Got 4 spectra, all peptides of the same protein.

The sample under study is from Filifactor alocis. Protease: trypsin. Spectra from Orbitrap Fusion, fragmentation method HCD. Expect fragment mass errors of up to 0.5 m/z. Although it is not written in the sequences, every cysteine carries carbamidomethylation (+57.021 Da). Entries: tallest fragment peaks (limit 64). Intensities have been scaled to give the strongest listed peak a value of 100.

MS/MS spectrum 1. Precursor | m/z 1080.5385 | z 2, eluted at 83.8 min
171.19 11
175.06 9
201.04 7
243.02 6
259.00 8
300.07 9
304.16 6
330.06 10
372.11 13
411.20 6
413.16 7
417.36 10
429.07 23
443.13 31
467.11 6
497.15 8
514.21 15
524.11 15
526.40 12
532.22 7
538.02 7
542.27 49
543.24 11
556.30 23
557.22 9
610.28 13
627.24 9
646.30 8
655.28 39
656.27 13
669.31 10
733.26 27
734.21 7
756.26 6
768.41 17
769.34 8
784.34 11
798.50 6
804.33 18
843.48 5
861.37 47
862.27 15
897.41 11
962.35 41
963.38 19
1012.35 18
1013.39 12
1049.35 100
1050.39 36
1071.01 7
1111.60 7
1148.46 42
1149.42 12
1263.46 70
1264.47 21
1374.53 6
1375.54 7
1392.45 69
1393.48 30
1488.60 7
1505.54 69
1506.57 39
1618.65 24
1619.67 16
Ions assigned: 175.06 y1 +R; 304.16 y2 +E; 532.22 y4 +DL; 646.30 y5 +N; 733.26 y6 +S; 804.33 y7 +A; 861.37 y8 +G; 962.35 y9 +T; 1049.35 y10 +S; 1148.46 y11 +V; 1263.46 y12 +D; 1392.45 y13 +E; 1505.54 y14 +L; 1618.65 y15 +I; 171.19 b2 +VA; 300.07 b3 +E; 429.07 b4 +E; 542.27 b5 +L; 655.28 b6 +I; 768.41 b7 +L; 897.41 b8 +E; 1012.35 b9 +D; 1111.60 b10 +V; 1374.53 y13-H2O; 1375.54 y13-NH3; 1488.60 y14-NH3; 411.20 b4-H2O; 524.11 b5-H2O; 627.24 a6; 514.21 a5 or y4-H2O; 543.24 b5+i; 656.27 b6+i; 734.21 y6+i; 769.34 b7+i; 862.27 y8+i; 963.38 y9+i; 1013.39 b9+i; 1050.39 y10+i; 1149.42 y11+i; 1264.47 y12+i; 1393.48 y13+i; 1506.57 y14+i; 1619.67 y15+i
ID: VAEELILEDVSTGASNDLER
Confidence: very strong, 99%

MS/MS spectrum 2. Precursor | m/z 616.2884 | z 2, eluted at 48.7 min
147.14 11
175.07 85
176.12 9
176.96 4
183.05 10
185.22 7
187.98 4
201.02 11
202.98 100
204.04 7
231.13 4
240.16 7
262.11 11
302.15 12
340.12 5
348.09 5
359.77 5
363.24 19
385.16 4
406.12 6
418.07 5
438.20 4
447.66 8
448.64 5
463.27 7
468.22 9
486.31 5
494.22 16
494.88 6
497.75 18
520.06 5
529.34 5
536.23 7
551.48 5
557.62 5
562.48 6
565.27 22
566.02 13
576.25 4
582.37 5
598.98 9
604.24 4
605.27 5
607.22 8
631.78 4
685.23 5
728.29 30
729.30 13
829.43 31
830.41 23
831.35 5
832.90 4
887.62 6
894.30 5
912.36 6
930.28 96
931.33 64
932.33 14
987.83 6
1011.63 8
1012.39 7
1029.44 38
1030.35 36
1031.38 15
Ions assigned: 147.14 y1 +K; 262.11 y2 +D; 363.24 y3 +T; 494.22 y4 +M; 565.27 y5 +A; 728.29 y6 +Y; 829.43 y7 +T; 930.28 y8 +T; 1029.44 y9 +V; 202.98 b2 +AM; 302.15 b3 +V; 912.36 y8-H2O; 385.16 b4-H2O; 486.31 b5-H2O; 175.07 a2; 607.22 p-H2O²⁺; 729.30 y6+i; 931.33 y8+i
ID: AMVTTYAMTDK
Confidence: very strong, 99%

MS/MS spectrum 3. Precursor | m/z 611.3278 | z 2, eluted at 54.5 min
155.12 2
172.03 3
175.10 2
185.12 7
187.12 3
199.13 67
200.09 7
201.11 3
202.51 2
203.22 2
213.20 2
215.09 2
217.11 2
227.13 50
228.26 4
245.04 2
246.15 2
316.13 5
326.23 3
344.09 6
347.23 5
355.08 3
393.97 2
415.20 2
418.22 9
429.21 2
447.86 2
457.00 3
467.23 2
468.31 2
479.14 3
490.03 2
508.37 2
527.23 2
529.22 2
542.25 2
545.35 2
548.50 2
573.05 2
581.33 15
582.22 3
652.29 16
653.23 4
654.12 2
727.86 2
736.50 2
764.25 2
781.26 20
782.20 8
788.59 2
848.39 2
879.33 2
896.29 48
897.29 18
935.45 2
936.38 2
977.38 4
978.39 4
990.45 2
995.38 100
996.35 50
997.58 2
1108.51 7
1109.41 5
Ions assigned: 175.10 y1 +R; 347.23 y3 +TA; 418.22 y4 +A; 581.33 y5 +Y; 652.29 y6 +A; 781.26 y7 +E; 896.29 y8 +D; 995.38 y9 +V; 1108.51 y10 +I; 227.13 b2 +II; 326.23 b3 +V; 977.38 y9-H2O; 199.13 a2; 582.22 y5+i; 653.23 y6+i; 782.20 y7+i; 897.29 y8+i; 996.35 y9+i; 1109.41 y10+i
ID: IIVDEAYATAR
Confidence: very strong, 99%

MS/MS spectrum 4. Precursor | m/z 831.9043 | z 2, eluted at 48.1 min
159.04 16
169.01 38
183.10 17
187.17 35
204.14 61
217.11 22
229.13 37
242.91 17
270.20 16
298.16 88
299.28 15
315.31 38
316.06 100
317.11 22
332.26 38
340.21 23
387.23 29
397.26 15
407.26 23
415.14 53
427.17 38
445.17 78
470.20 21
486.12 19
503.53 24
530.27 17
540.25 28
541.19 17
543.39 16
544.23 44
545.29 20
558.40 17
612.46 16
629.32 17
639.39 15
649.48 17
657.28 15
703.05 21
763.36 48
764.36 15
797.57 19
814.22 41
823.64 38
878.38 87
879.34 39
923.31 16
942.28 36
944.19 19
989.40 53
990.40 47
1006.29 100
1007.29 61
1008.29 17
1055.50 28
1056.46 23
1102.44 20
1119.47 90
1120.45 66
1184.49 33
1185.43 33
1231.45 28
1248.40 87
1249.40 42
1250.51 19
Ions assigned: 204.14 y2 +GK; 332.26 y3 +Q; 445.17 y4 +I; 763.36 y7 +NGM[Oxidation]; 878.38 y8 +D; 1006.29 y9 +Q; 1119.47 y10 +I; 1248.40 y11 +E; 187.17 b2 +VS; 316.06 b3 +E; 415.14 b4 +V; 544.23 b5 +E; 657.28 b6 +I; 427.17 y4-H2O; 1102.44 y10-NH3; 1231.45 y11-NH3; 169.01 b2-H2O; 298.16 b3-H2O; 397.26 b4-H2O; 639.39 b6-H2O; 159.04 a2; 387.23 a4; 629.32 a6; 545.29 b5+i; 764.36 y7+i; 879.34 y8+i; 1007.29 y9+i; 1120.45 y10+i; 1249.40 y11+i
ID: VSEVEIQDNGM[Oxidation]IQGK
Confidence: very strong, 99%

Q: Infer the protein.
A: ATP-dependent zinc metalloprotease FtsH (ftsH, D6GSH1).

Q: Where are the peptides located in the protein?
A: VSEVEIQDNGMIQGK (49-63), VAEELILEDVSTGASNDLER (485-504), AMVTTYAMTDK (511-521), IIVDEAYATAR (560-570).

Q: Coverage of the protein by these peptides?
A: Residue count: 57 covered of 666 total (9%).